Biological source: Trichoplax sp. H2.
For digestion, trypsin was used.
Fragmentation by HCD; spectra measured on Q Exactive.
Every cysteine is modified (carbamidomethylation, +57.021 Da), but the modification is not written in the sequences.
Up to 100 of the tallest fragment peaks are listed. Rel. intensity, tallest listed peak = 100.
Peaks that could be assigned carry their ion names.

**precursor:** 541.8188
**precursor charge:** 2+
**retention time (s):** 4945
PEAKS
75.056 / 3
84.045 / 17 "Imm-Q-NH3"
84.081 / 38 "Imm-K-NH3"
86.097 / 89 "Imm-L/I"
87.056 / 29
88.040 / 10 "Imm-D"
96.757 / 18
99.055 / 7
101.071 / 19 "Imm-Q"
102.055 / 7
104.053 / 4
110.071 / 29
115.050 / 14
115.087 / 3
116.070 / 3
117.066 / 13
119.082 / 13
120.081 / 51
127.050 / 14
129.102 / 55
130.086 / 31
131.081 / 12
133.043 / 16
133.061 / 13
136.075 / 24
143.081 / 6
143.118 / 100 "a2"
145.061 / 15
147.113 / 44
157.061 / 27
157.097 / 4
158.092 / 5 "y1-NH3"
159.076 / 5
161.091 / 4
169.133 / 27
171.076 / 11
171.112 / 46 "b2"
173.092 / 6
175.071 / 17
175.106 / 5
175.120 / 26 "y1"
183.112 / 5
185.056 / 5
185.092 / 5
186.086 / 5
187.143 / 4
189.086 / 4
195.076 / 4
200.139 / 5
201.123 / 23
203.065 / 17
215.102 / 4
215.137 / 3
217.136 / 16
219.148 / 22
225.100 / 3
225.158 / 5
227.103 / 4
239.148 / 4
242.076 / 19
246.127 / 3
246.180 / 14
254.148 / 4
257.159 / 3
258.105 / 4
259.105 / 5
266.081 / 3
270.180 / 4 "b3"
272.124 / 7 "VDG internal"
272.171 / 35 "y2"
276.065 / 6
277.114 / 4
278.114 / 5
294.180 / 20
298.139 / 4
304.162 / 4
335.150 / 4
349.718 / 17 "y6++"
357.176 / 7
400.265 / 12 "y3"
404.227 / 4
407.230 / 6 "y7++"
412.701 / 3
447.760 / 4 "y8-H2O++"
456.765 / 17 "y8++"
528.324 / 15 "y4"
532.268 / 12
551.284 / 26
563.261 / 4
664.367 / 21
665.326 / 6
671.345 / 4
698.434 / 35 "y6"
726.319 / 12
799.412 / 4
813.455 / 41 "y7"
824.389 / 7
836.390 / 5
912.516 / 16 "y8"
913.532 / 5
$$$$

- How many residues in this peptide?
  Peptide length = 10 residues.

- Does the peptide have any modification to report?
  No, nothing to report.

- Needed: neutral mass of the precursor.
  (m/z − 1.00728) × 2 = 1081.623 Da.

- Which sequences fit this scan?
  GIVDGLQKPR
Confidence in the match: 99%
Alternatives: n/a

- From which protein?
  Sidoreflexin (TRIADDRAFT_31298, B3S978, Trichoplax adhaerens), residues 13 to 22.